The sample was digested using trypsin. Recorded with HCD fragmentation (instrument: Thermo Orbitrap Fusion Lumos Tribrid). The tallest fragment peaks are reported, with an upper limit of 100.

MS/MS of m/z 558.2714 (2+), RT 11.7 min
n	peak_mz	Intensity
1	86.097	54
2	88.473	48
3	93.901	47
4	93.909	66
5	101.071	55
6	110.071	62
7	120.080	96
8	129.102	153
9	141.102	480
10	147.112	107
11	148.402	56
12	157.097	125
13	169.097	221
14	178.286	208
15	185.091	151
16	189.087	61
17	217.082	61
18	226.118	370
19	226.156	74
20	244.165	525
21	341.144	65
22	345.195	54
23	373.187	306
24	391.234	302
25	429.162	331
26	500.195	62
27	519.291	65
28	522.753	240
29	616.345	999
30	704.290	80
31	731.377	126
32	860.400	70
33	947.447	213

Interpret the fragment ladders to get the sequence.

A neutral mass of 1114.528 Da follows from the precursor at m/z 558.2714 with charge 2+.

y series read C-terminus first; origin at water plus a proton (19.018):
y1 147.112: +128.094 = K
y2 244.165: +97.053 = P
y3 391.234: +147.069 = F
y4 519.291: +128.057 = Q
y5 616.345: +97.054 = P
y6 731.377: +115.032 = D
y8 947.447: +216.070 = tentatively D + T, or E + S, order unknown
MH+ - last y ion: 168.09 = tentatively A + P, order unknown

We read the b series from the N-terminus, starting from a proton (1.007):
b2 169.097: +168.090 = tentatively A + P, order unknown
b(n) 500.195: +331.098 = an unresolved gap

Sequence with mass gaps: {168.090}{216.070}DPQFPK.

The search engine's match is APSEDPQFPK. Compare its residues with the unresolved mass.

- AP: calculated 168.090, observed 168.090
- SE: calculated 216.075, observed 216.070
The whole peptide comes to 1114.529 Da, against 1114.528 measured.

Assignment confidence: almost certain
Identified fragments: {"101.071": "imm. Q", "120.080": "imm. F", "129.102": "y(1)-H2O+", "141.102": "a(2)+", "147.112": "y(1)+", "157.097": "int. PS-CO", "169.097": "b(2)+", "185.091": "int. PS", "189.087": "int. SE-CO", "217.082": "int. SE", "226.118": "int. PQ", "226.156": "y(2)-H2O+", "244.165": "y(2)+", "341.144": "int. DPQ", "373.187": "int. PQF", "391.234": "y(3)+", "429.162": "int. PSED", "500.195": "b(5)+", "519.291": "y(4)+", "522.753": "y(9)++", "616.345": "y(5)+", "731.377": "y(6)+", "947.447": "y(8)+"}